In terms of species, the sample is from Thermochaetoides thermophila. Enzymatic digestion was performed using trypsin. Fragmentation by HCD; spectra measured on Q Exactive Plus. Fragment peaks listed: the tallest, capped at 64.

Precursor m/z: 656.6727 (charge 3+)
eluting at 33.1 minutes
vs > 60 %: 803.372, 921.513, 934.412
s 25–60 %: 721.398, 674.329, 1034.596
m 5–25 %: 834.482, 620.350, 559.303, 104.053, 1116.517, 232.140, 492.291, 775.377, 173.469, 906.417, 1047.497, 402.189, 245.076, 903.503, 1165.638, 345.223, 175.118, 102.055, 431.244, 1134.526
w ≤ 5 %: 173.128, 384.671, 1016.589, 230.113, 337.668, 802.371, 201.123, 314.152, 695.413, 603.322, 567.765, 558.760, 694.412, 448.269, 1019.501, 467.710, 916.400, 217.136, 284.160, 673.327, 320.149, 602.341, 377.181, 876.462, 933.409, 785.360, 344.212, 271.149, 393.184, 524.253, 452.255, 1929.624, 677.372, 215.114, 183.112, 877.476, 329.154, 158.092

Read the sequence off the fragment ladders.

The precursor ion (m/z 656.6727, charge 3+) has a neutral mass of 1966.996 Da.

y series, read from the C-terminus, starting from water plus a proton (19.018):
y1 175.118: +156.100 = R
y2 232.140: +57.022 = G
y3 345.223: +113.083 = L/I
y4 492.291: +147.068 = F
y5 620.350: +128.059 = Q
y6 721.398: +101.048 = T
y7 834.482: +113.084 = L/I
y8 921.513: +87.031 = S
y9 1034.596: +113.083 = L/I
y10 1165.638: +131.042 = M
Final y -> MH+: 802.37 = an unread stretch

Reading the b ions from the N-terminus, with a proton (1.007) as the start:
b? 344.212: +343.205 = a mass that would fit N, or G + G, after taking off the terminal +229.16
b? 431.244: +87.032 = S
b? 559.303: +128.059 = Q
b? 674.329: +115.026 = D
b? 803.372: +129.043 = E
b? 934.412: +131.040 = M
b? 1047.497: +113.085 = L/I
b? 1134.526: +87.029 = S

Partial sequence: {343.205}SQDEMLSLTQFLGR. I and L are not distinguished.

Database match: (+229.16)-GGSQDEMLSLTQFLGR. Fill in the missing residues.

Gap 343.205 -> (+229.16)-GG (343.206)
Whole peptide: calculated 1966.999 Da, measured 1966.996.

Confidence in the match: 0.99
Fragment assignments:
mz,ion
102.055,imm(E)
104.053,imm(M)
158.092,y_1-NH3
173.128,internal-LS-CO
175.118,y_1
183.112,internal-LS-H2O
201.123,internal-LS
215.114,y_2-NH3
230.113,internal-TQ
232.140,y_2
245.076,internal-DE
344.212,b_2
345.223,y_3
377.181,internal-TQF
431.244,b_3
452.255,y_8-H2O 2+
492.291,y_4
559.303,b_4
603.322,y_5-NH3
620.350,y_5
674.329,b_5
721.398,y_6
775.377,a_6
785.360,b_6-H2O
803.372,b_6
834.482,y_7
903.503,y_8-H2O
906.417,a_7
916.400,b_7-H2O
921.513,y_8
934.412,b_7
1016.589,y_9-H2O
1019.501,a_8
1034.596,y_9
1047.497,b_8
1116.517,b_9-H2O
1134.526,b_9
1165.638,y_10